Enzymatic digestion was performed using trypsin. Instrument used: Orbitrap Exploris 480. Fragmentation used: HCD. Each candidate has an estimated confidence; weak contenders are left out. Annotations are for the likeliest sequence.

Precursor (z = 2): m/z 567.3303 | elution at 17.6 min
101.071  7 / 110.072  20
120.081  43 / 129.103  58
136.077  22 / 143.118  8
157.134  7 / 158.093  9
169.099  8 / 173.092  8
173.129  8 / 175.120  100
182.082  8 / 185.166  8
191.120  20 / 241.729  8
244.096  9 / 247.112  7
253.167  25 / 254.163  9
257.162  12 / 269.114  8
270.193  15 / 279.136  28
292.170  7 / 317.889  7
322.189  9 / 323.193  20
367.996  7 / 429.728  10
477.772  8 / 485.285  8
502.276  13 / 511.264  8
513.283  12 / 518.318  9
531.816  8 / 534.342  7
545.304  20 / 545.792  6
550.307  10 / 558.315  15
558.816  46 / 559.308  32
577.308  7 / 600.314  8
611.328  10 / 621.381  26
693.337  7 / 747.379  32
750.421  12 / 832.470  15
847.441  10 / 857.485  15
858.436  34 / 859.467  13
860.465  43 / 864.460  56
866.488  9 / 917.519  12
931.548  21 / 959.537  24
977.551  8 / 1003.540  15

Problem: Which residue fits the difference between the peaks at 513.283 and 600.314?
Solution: Taking the difference yields 87.031, in agreement with serine (S), residue mass 87.032.

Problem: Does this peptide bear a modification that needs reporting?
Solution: None to report.

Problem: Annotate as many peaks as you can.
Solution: 175.12 -> y1 +R, 534.34 -> y4 +FLV, 621.38 -> y5 +S, 750.42 -> y6 +E, 864.46 -> y7 +N, 270.19 -> b2 +LR, 513.28 -> b4 +NE, 600.31 -> b5 +S, 747.38 -> b6 +F, 860.47 -> b7 +L, 959.54 -> b8 +V, 158.09 -> y1-NH3, 257.16 -> y2-NH3, 847.44 -> y7-NH3, 1003.54 -> y8-NH3, 502.28 -> y8-NH3^2, 253.17 -> b2-NH3, 485.29 -> a4, 832.47 -> a7, 558.32 -> precursor-H2O^2, 558.82 -> precursor-NH3^2, 244.10 -> int(NE), 120.08 -> F immonium

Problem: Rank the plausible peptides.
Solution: LRNESFLVR
Certainty: secure
Alternatives: none

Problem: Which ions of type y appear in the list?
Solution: y1, y4, y5, y6 and y7.

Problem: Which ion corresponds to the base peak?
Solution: At m/z 175.120 the ion is y1, which denotes the last residue (R), charge 1+.

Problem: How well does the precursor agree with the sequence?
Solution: A theoretical m/z of 567.3249 puts the error at +9.5 ppm.

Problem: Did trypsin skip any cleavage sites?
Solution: 1, after R2.